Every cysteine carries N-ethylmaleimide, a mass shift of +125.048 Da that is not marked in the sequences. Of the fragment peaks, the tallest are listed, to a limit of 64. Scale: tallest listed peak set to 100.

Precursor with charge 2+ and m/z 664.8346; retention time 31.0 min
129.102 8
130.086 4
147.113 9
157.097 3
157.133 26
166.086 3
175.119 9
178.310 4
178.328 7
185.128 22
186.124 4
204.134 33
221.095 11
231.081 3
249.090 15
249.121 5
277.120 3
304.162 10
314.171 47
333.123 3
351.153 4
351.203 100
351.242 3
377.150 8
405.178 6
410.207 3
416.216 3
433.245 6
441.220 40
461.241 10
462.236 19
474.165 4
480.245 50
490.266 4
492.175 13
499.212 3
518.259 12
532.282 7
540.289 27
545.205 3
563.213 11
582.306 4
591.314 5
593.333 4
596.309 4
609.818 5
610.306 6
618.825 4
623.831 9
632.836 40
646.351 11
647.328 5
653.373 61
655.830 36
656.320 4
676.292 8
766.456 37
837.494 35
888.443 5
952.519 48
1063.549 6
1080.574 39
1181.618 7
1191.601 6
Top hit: M(ox)TQDAILVHER (99%)
Modified residues: oxidation on M1
Theoretical neutral mass: 1327.6554 Da
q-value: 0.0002
Measured neutral mass: 1327.655 Da
Identified fragments: 175.119 is y1 | 304.162 is y2 | 441.220 is y3 | 540.289 is y4 | 653.373 is y5 | 766.456 is y6 | 837.494 is y7 | 952.519 is y8 | 1080.574 is y9 | 1181.618 is y10 | 591.314 is y10++ | 249.090 is b2 | 377.150 is b3 | 492.175 is b4 | 563.213 is b5 | 676.292 is b6 | 888.443 is b8 | 1063.549 is y9-NH3 | 532.282 is y9-NH3++ | 582.306 is y10-H2O++ | 231.081 is b2-H2O | 474.165 is b4-H2O | 499.212 is b5-CH4SO | 545.205 is b5-H2O | 221.095 is a2 | 632.836 is prec-CH4SO++ | 655.830 is prec-H2O++ | 656.320 is prec-NH3++ | 157.133 is int AI-CO | 185.128 is int AI

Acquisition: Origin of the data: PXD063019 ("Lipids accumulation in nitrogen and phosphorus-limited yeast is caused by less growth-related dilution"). Species in the dataset: Yarrowia lipolytica and Rhodotorula toruloides. Sample details: strain: IFO0880; material: cells; method: label-free data-dependent acquisition, Orbitrap Fusion Lumos. The sample was digested using trypsin. Tandem mass spectra were obtained by HCD.